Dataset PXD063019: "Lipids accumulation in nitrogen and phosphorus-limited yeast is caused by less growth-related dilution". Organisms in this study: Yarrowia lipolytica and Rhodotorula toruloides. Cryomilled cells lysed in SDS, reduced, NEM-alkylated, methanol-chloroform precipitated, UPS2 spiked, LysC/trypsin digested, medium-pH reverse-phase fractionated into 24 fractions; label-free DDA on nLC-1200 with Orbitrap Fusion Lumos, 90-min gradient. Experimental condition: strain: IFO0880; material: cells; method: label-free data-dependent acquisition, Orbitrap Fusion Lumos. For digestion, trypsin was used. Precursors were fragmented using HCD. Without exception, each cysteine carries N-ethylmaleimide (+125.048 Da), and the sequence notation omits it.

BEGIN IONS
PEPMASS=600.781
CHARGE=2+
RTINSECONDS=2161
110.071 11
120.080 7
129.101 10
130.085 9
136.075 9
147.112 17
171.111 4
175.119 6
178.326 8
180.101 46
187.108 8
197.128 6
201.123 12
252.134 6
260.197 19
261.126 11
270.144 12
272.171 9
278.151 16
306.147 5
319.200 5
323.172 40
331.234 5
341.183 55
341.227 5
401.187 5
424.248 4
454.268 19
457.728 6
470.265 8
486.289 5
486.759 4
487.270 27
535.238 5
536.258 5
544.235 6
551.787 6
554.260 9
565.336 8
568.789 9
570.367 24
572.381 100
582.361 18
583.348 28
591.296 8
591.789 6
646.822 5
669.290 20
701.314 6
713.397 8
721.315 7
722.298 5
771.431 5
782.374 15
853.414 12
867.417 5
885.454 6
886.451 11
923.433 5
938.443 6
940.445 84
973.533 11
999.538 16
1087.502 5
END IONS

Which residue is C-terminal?
R = arginine.

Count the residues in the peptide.
It has 10 residues.

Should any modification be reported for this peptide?
Yes. To be listed: oxidation on M2.

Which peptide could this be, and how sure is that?
  LM(+15.99)SALDESYR - high, 99%

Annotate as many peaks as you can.
175.119 (y1), 554.260 (y4), 669.290 (y5), 782.374 (y6), 853.414 (y7), 940.445 (y8), 544.235 (y9 2+), 261.126 (b2), 536.258 (y4-H2O), 923.433 (y8-NH3), 535.238 (y9-H2O 2+), 197.128 (b2-CH4SO), 401.187 (b4-H2O), 568.789 (parent-CH4SO 2+), 591.789 (parent-H2O 2+), 136.075 (Y immonium)

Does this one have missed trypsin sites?
Zero.

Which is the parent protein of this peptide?
Sec7 guanine nucleotide exchange factor (AAT19DRAFT_10321, A0A2T0A0G0, Rhodotorula toruloides), residues 1927 to 1936 (other genes whose proteins hold it: 3).

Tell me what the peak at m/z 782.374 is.
That's y6 at m/z 782.374, in other words the last 6 residues (LDESYR), charge 1+.

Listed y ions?
y1, y4, y5, y6, y7, y8 and y9.